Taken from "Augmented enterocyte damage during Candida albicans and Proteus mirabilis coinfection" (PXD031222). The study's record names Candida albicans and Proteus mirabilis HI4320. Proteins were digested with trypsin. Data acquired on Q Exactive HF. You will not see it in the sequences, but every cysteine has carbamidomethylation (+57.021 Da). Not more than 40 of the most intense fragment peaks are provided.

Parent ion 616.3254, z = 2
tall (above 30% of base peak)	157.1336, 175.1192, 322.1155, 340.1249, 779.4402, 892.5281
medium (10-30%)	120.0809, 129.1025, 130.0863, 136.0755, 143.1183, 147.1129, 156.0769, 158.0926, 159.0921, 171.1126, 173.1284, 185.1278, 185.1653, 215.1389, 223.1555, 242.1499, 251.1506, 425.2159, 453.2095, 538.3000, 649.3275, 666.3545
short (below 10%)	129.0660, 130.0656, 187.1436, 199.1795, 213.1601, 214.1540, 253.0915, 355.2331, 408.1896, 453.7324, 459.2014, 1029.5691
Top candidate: SDHLLQLSYR (very strong, 99%)
Mods: none
Chemical formula: C54H86N16O17
Calculated mass: 1230.6357 Da
Intensity explained: 68%
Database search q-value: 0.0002
Source protein: LPS-assembly protein LptD (imp, B4F2H9)
Residues: 650-659
Taxon: Proteus mirabilis
Measured neutral mass: 1230.636 Da
Cleavage: one end was not made by the enzyme
Residues the ladder does not order: S1-D2, S8-Y9
Matched peaks: imm(Y) (136.0755), y1-NH3 (158.0926), y1 (175.1192), internal LQ-CO (214.1540), internal HL-CO (223.1555), internal LQ (242.1499), internal HL (251.1506), internal DH (253.0915), b3-H2O (322.1155), b3 (340.1249), internal LLQ (355.2331), y3-NH3 (408.1896), y3 (425.2159), b4 (453.2095), y4 (538.3000), y5-NH3 (649.3275), y5 (666.3545), y6 (779.4402), y7 (892.5281), y8 (1029.5691)